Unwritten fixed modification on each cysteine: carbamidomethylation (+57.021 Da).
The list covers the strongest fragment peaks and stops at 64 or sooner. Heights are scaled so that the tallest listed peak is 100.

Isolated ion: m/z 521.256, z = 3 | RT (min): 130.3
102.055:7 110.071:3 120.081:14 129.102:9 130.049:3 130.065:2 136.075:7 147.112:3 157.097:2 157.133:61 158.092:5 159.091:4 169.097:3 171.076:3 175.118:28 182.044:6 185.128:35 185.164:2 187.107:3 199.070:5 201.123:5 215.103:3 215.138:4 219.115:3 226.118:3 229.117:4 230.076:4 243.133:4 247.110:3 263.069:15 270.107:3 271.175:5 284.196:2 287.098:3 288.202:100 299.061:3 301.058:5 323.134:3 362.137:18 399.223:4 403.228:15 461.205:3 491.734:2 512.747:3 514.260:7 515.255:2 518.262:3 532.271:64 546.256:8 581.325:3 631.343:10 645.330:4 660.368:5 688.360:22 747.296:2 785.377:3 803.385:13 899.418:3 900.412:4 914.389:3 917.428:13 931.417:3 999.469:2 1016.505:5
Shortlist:
* ALVDM[+15.9949]VNDGVEDLR	confident
Formula: C64H108N18O25S | Cleavages seen: 12 of 13 | Organism: Homo sapiens | Neutral mass: 1560.746 Da
Fragment annotation: y1 175.118, y2 288.202, y3 403.228, y4 532.271, y5 631.343, y6 688.360, y7 803.385, y8 917.428, y9 1016.505, b2 185.128, b3 284.196, b4 399.223, b5 546.256, b6 645.330, b9 931.417, y1-NH3 158.092, y2-NH3 271.175, y4-H2O 514.260, y7-H2O 785.377, y8-H2O 899.418, y9-NH3 999.469, b6-CH4SO 581.325, b9-NH3 914.389, a2 157.133, a5 518.262, precursor-H2O^3+ 515.255, internal GV-CO 129.102, internal GV 157.097, internal VD-CO 187.107, internal VE-CO 201.123, internal VD 215.103, internal M[+15.9949]V-CO 219.115, internal VE 229.117, internal ND 230.076, internal M[+15.9949]V 247.110, internal DM[+15.9949] 263.069, internal NDG 287.098, internal VDM[+15.9949] 362.137, internal VDM[+15.9949]V 461.205, Imm-E 102.055

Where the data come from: Source species: Homo sapiens. Sample conditions: material: colorectal tissue, microdissected cells (FFPE); clinical group: cancer. MS/MS fragmentation: HCD.